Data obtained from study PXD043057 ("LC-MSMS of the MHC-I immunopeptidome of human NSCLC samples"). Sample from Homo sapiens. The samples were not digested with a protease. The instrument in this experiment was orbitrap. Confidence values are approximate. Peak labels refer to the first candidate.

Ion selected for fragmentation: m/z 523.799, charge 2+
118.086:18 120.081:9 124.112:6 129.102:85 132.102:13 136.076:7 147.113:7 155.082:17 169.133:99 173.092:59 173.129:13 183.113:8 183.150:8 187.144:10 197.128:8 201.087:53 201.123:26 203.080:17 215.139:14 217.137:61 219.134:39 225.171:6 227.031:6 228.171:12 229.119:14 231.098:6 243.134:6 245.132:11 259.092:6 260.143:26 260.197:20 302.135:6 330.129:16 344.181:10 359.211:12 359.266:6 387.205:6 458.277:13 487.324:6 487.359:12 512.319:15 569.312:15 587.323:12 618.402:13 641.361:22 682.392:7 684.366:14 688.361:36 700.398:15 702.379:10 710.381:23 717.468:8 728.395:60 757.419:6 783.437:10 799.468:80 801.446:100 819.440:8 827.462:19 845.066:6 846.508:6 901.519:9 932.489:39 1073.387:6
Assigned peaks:
- y1, 132.102
- a2, 173.092
- b2, 201.087
- y2, 260.197
- a3, 302.135
- b3, 330.129
- y3, 359.266
- y4, 487.359
- y5, 618.402
- y6, 717.468
- y7, 846.508
Potential peptides: {"AEEVMKVKL": "99%"}
Modified residues: none | Chemical formula: C46H83N11O14S | Theoretical neutral mass: 1045.5842 Da | Share of listed intensity explained: 16% | Protein match: Intraflagellar transport protein 140 homolog (IFT140, Q96RY7) | Order not shown by the fragments: A1-E2